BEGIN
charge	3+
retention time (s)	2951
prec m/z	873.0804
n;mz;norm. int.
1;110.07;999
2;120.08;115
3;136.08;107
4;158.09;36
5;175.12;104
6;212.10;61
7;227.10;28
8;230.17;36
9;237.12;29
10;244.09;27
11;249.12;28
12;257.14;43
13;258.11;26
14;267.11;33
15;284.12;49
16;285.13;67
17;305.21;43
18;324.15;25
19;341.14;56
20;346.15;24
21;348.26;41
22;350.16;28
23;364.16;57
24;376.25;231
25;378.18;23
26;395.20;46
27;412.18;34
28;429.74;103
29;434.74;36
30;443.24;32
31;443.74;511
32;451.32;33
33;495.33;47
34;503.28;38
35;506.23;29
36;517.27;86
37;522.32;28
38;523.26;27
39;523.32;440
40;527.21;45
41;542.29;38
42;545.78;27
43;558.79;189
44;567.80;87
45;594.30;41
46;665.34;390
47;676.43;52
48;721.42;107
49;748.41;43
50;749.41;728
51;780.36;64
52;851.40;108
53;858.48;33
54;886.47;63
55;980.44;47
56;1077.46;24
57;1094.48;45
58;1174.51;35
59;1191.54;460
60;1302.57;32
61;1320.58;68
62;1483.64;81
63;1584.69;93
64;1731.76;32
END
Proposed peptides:
- [TMTpro]-AFPEHFTYEPNEADAAQGYR, probability 99%
Modifications: a TMTpro tag on the N-terminus
Calculated mass: 2616.2206 Da
Explained intensity: 92%
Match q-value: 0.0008
Protein's organism: Homo sapiens
Assigned peaks:
110.07 → immonium H
120.08 → immonium F
136.08 → immonium Y
158.09 → y1-NH3
175.12 → y1
212.10 → internal PN
227.10 → internal PE
244.09 → internal NE
249.12 → internal FT
257.14 → internal HF-CO
258.11 → internal ADA
267.11 → internal EH
285.13 → internal HF
305.21 → intact tag
341.14 → internal EPN
346.15 → internal PEH-H2O
348.26 → a1
364.16 → internal PEH
376.25 → b1
378.18 → y3-NH3
395.20 → y3
412.18 → internal PNEA
434.74 → b5-H2O^2
443.74 → b5^2
495.33 → a2
506.23 → y4-NH3
517.27 → b6^2
523.26 → y4
523.32 → b2
527.21 → internal PNEAD
558.79 → b7-H2O^2
567.80 → b7^2
594.30 → y5
665.34 → y6
721.42 → a4
749.41 → b4
780.36 → y7
851.40 → y8
858.48 → a5
886.47 → b5
980.44 → y9
1077.46 → y10-NH3
1094.48 → y10
1174.51 → y11-NH3
1191.54 → y11
1302.57 → y12-H2O
1320.58 → y12
1483.64 → y13
1584.69 → y14
1731.76 → y15

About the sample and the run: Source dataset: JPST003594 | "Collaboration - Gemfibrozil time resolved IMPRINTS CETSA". Sample organism: Homo sapiens. Sample conditions: strain: PC3; fraction: 5. Protease for the digest: trypsin. Spectra were acquired by HCD fragmentation; the instrument was Q Exactive.